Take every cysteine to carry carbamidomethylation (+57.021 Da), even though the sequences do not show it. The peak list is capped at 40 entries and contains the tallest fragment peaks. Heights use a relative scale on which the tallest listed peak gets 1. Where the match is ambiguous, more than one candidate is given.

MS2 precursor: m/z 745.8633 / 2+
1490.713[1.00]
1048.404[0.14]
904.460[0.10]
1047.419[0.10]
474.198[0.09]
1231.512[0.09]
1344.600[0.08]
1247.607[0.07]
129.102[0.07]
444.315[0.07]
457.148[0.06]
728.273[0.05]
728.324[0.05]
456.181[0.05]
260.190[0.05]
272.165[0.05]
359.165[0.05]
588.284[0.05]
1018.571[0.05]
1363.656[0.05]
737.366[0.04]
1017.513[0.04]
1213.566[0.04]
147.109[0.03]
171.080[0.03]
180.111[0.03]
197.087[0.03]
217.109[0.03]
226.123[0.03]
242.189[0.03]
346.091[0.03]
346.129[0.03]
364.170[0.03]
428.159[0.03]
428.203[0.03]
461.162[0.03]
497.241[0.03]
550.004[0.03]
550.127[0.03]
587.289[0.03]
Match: KDDDLSEEDLALK
Confidence in the match: fairly high
Modifications: none; Chemical formula: C62H103N15O27; Precursor mass error: -1.8 ppm; Matched intensity: 58%; Backbone bonds with an ion: 5 of 12; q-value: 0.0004; Order not fixed by the main ion series: K1-D2, D3-L5, S6-D9, L10-A11
Identified fragments:
1490.713[1.00] <precursor>
1048.404[0.14] <n/a>
904.460[0.10] <y8>
1047.419[0.10] <b9>
474.198[0.09] <n/a>
1231.512[0.09] <b11>
1344.600[0.08] <b12>
1247.607[0.07] <y11>
129.102[0.07] <y1-H2O>
444.315[0.07] <y4>
457.148[0.06] <b4-NH3>
728.273[0.05] <n/a>
728.324[0.05] <n/a>
456.181[0.05] <b4-H2O>
260.190[0.05] <n/a>
272.165[0.05] <n/a>
359.165[0.05] <n/a>
588.284[0.05] <n/a>
1018.571[0.05] <n/a>
1363.656[0.05] <n/a>
737.366[0.04] <precursor-NH3++>
1017.513[0.04] <n/a>
1213.566[0.04] <n/a>
147.109[0.03] <n/a>
171.080[0.03] <n/a>
180.111[0.03] <n/a>
197.087[0.03] <n/a>
217.109[0.03] <n/a>
226.123[0.03] <b2-H2O>
242.189[0.03] <n/a>
346.091[0.03] <n/a>
346.129[0.03] <n/a>
364.170[0.03] <n/a>
428.159[0.03] <n/a>
428.203[0.03] <n/a>
461.162[0.03] <n/a>
497.241[0.03] <n/a>
550.004[0.03] <n/a>
550.127[0.03] <n/a>
587.289[0.03] <n/a>

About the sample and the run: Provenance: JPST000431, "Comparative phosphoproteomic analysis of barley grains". Recorded for this sample: organism: Hordeum vulgare; material: seed embryo; extract: phosphopeptide enrichment (HAMMOC). The digest was prepared with trypsin. MS/MS acquired on TripleTOF 5600.